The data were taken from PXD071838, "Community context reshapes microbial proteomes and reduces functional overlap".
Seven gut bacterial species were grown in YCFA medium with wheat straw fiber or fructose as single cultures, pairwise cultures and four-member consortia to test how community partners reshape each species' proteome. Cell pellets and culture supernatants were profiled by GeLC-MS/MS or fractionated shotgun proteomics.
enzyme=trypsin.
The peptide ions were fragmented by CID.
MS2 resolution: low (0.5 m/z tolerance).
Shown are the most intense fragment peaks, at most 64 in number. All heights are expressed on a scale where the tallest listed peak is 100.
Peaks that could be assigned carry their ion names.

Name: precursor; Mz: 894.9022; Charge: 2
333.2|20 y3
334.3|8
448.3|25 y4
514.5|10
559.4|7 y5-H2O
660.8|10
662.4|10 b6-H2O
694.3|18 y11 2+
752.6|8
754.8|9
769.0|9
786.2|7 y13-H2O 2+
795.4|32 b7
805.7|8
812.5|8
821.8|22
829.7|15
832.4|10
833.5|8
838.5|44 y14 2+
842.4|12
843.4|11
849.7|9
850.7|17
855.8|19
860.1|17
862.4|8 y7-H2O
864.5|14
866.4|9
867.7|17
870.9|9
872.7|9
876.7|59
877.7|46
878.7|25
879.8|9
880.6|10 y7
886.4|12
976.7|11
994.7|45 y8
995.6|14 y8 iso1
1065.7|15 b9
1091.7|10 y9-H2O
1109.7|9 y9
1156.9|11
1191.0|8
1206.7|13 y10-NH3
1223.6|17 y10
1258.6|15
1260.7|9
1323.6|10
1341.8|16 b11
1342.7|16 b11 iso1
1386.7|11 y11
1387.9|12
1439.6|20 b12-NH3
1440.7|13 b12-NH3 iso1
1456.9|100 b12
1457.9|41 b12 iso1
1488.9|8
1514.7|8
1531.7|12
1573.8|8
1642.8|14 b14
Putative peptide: ISTTYNDNRFEDGEK
How sure: almost certain
Could also be: none in contention
Mods: none | Molecular formula: C75H113N21O30 | Mass error: -3.6 ppm | Source protein: DUF3048 domain-containing protein (SAMN02745229_01244, A0A1M5X2G3) | Position in protein: 219-233